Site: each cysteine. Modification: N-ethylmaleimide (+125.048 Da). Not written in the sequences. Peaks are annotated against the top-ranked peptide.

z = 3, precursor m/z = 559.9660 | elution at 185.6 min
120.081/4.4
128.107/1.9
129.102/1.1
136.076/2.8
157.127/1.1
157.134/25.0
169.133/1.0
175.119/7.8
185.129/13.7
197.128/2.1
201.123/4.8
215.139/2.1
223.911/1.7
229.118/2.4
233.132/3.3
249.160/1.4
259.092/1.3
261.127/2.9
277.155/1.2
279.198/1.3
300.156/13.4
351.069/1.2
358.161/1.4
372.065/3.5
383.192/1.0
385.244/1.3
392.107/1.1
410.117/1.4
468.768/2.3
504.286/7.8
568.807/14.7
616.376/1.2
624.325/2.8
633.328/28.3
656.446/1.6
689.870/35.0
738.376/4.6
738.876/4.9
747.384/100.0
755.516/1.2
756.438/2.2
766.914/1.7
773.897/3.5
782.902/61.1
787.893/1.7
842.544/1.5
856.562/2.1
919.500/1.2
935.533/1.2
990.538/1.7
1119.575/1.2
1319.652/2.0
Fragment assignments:
136.076: immonium Y
157.134: a2
175.119: y1
185.129: b2
201.123: DL-CO internal
229.118: DL internal
259.092: EE internal
279.198: y4++
300.156: b3
358.161: DLE internal
468.768: y7++
504.286: y8++
568.807: y9++
624.325: y10-H2O++
633.328: y10++
689.870: y11++
738.376: y12-H2O++
738.876: y12-NH3++
747.384: y12++
756.438: y6-NH3
773.897: y13-H2O++
782.902: y13++
919.500: y7-NH3
990.538: y8-NH3
1119.575: y9-NH3
Sequence: LADLEEAYSELLRR [confident]
PTMs: none; Formula: C73H120N20O25; Theoretical neutral mass: 1676.8733 Da; Share of listed intensity explained: 88%; Source protein: Karst, isoform E (kst, A8JNJ6); Order not fixed by the main ion series: Y8-E10, L11-R13

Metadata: The sample originates from Drosophila melanogaster. Sample conditions: strain: S2R+; material: cells; genotype: control knockdown (lacZ dsRNA). Proteolytic enzyme: trypsin. Run on Q Exactive Plus, fragmented with HCD.